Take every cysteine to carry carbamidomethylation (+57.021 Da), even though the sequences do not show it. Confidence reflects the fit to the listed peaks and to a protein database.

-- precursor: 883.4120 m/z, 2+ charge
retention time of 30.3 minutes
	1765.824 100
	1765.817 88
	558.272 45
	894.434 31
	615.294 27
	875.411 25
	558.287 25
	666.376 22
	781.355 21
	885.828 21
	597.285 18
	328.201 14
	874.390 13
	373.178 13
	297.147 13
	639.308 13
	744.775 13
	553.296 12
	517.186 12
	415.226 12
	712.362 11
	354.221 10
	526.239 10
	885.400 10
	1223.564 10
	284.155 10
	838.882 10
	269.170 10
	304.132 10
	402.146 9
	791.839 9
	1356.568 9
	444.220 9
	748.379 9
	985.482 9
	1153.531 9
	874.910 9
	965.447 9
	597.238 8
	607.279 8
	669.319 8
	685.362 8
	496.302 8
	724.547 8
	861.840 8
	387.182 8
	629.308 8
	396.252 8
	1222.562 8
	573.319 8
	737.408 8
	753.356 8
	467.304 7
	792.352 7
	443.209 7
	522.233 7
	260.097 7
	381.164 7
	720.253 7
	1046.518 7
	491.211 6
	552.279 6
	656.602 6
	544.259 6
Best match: LEAETAADAIDNHPGLE 99%
Chemical formula: C74H116N20O30; Theoretical neutral mass: 1764.8166 Da; Error: -4.1 ppm; From protein: Ribosomal protein L11 methyltransferase (prmA, Q9A838)
Labelled peaks: 415.23 (y4), 552.28 (y5), 781.36 (y7), 894.43 (y8), 1222.56 (y12), 443.21 (b4), 544.26 (b5), 615.29 (b6), 985.48 (b10), 753.36 (b15^2), 597.29 (b6-H2O), 874.91 (p-NH3^2), 1765.82 (p), 1223.56 (y12 isotope)

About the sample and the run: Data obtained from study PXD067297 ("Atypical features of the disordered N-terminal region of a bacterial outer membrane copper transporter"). organism=Caulobacter vibrioides NA1000. Experimental condition: strain: NA1000; medium: PYE. The peptides come from proteins digested with trypsin. Instrument of acquisition: timsTOF Pro.